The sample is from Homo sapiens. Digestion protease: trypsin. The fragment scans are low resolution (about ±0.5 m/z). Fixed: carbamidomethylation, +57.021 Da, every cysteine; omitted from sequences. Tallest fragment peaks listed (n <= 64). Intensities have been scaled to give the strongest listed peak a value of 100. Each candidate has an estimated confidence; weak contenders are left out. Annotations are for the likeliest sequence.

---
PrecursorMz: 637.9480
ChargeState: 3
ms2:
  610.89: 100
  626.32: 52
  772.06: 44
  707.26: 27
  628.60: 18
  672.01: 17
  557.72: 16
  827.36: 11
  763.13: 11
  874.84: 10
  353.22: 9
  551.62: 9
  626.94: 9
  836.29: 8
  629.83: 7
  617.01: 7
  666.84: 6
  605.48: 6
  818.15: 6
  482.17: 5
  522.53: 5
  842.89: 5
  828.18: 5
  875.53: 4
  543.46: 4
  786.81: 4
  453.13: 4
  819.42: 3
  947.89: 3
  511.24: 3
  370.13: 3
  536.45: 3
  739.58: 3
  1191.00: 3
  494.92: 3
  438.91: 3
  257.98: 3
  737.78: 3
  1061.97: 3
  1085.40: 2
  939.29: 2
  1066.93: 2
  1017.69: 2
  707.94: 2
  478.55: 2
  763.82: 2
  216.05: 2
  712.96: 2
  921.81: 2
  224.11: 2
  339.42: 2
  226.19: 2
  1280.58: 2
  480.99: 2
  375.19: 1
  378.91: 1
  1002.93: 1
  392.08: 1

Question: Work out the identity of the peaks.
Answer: 1085.40 [y8]; 672.01 [y10++ +EQ]; 707.26 [y11++ +A]; 772.06 [y12++ +E]; 557.72 [y13+++ +Q]; 370.13 [b3 +QLQ]; 827.36 [b7]; 617.01 [b10++ +EM[+15.9949]E]; 353.22 [b3-NH3]; 482.17 [b4-NH3]; 763.13 [y12-H2O++ or y12-NH3++]; 874.84 [b14-NH3++ or b14-H2O++]; 828.18 [b7 13C]

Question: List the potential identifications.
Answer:
- QLQEAEQEM[+15.9949]EEM[+15.9949]KEK - high

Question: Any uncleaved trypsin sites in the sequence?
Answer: Total missed: 1 (after K13).

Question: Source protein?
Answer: Golgin subfamily B member 1 (GOLGB1, Q14789), residues 1663 to 1677.

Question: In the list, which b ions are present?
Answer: b3, b7 and b10.